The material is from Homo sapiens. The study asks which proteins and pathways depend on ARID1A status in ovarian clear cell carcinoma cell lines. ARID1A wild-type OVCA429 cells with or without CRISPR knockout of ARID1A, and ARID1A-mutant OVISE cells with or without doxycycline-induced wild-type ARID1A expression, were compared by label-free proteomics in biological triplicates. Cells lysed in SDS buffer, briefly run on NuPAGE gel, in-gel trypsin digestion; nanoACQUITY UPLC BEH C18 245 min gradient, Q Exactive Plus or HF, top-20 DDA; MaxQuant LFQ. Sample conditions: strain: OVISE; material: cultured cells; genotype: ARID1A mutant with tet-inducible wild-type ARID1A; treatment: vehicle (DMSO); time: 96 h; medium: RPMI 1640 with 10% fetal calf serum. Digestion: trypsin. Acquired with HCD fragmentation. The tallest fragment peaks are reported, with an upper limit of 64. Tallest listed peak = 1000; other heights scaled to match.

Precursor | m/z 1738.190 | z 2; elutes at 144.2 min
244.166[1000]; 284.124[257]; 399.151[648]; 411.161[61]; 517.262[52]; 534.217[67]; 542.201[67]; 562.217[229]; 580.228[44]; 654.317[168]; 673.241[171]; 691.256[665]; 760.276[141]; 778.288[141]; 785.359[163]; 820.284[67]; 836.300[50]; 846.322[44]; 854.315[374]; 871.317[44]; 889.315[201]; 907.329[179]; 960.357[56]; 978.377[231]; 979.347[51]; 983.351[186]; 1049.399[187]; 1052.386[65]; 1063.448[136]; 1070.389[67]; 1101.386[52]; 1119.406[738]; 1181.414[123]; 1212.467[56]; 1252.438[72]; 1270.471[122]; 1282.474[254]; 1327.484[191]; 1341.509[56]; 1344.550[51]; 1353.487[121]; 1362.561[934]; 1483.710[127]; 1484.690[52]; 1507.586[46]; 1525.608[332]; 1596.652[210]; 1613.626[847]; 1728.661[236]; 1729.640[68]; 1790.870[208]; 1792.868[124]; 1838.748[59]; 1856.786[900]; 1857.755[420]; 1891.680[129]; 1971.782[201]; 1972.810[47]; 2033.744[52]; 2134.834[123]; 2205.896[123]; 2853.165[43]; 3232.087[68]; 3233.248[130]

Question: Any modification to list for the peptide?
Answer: Yes. What should be reported: acetylation on the N-terminus.

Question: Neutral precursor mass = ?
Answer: Evaluating 2 × (m/z − 1.00728) gives 3474.365 Da.

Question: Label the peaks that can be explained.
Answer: 244.166: y2 | 517.262: y5 | 654.317: y6 | 785.359: y7 | 1063.448: y9 | 1362.561: y12 | 1525.608: y13 | 1596.652: y14 | 1856.786: y16 | 1971.782: y17 | 2134.834: y18 | 2205.896: y19 | 691.256: b6 | 854.315: b7 | 983.351: b8 | 1070.389: b9 | 1270.471: b11 | 1341.509: b12 | 1344.550: y12-H2O | 1507.586: y13-H2O | 1838.748: y16-H2O | 673.241: b6-H2O | 836.300: b7-H2O | 1052.386: b9-H2O | 1181.414: b10-H2O | 284.124: int. PAD | 399.151: int. PADD | 411.161: int. HTGD

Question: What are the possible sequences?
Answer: (ac)-SYPADDYESEAAYDPYAYPSDYDMHTGDPK
ID confidence: high

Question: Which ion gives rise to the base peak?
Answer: The ion y2 gives the peak at m/z 244.166; it corresponds to the last 2 residues (PK), charge 1+.

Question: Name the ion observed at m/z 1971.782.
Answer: mz=1971.782; ion=y17; description=the last 17 residues (DPYAYPSDYDMHTGDPK), charge 1+